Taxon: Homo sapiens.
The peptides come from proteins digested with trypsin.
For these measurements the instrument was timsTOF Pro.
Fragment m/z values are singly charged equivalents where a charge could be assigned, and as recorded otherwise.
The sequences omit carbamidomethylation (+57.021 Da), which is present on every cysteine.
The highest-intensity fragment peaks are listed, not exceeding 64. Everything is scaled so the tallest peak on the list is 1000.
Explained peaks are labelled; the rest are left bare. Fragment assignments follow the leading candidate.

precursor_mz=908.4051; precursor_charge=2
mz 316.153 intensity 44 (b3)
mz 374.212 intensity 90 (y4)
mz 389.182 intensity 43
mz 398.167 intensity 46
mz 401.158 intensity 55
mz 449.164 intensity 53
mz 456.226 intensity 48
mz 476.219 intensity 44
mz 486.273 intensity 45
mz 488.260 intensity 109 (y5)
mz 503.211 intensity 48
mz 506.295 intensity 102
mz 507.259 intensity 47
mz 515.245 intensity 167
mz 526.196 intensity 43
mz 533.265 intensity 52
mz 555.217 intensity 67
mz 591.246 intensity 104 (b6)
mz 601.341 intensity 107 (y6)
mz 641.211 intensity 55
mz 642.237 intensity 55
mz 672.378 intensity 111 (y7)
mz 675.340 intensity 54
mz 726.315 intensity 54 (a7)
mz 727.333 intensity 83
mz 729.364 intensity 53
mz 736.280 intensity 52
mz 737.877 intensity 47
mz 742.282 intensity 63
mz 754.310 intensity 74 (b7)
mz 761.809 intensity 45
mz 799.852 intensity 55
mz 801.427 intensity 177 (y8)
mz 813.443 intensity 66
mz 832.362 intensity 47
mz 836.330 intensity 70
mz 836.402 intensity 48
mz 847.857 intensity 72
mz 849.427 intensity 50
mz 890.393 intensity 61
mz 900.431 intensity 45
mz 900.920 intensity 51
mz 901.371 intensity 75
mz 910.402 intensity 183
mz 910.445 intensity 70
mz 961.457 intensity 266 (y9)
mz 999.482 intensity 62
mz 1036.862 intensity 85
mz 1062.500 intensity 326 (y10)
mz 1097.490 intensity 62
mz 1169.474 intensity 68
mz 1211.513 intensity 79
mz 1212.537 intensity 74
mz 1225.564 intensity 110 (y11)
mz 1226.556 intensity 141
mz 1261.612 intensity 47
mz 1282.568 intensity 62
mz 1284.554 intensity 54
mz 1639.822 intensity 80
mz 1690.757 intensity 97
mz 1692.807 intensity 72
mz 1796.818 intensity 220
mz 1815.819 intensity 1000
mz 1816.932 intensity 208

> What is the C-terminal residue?
Arginine, symbol R.

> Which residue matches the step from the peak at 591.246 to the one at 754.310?
The residue mass of tyrosine (Y) is 163.063, which matches the gap of 163.064.

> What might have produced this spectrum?
- LSDSGMYTCEALNAAGR	0.99

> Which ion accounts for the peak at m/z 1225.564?
That peak, m/z 1225.564, is y11: the last 11 residues (YTCEALNAAGR), charge 1+.

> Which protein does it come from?
Hemicentin-2 (HMCN2, Q8NDA2), residues 3009 to 3025.

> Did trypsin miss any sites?
Zero missed sites.

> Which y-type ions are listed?
y4, y5, y6, y7, y8, y9, y10 and y11.